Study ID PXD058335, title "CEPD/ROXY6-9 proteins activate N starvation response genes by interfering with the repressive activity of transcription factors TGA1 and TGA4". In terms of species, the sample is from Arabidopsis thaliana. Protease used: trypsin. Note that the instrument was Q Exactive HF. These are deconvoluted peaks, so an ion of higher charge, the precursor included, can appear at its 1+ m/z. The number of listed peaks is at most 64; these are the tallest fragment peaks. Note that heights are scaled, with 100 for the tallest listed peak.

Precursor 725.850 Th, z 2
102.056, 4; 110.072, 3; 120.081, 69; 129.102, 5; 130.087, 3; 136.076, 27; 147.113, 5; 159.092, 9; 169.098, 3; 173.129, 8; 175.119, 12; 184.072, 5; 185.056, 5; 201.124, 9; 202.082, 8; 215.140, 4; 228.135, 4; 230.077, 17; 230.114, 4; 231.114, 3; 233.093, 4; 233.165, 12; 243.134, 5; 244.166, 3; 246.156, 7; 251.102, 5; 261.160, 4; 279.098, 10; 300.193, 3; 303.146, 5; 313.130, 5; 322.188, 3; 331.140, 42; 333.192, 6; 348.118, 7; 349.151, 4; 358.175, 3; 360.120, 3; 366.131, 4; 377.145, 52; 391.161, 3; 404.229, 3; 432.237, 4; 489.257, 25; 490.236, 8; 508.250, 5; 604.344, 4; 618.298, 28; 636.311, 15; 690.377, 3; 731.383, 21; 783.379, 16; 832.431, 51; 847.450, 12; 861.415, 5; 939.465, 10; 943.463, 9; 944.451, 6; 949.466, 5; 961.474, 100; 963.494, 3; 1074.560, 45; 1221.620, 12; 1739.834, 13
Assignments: 961.474 = y8, 120.081 = immonium F, 377.145 = b3, 832.431 = y7, 1074.560 = y9, 618.298 = y5, 489.257 = y4, 731.383 = y6, 230.077 = b2, 175.119 = y1, 233.165 = internal FI-CO, 1221.620 = y10, 943.463 = y8-H2O, 159.092 = immonium W, 202.082 = a2, 246.156 = y2, 243.134 = internal IE, 261.160 = internal FI, 432.237 = y3, 349.151 = a3, 102.056 = immonium E, 215.140 = internal TL, 360.120 = b3-NH3
ID: (fo)-NSFIETLEGWAR (toss-up, 55%) or NS(fo)FIETLEGWAR (long shot, 30%)
The doubt is over which residue is modified.
Observed mass: 1449.685 Da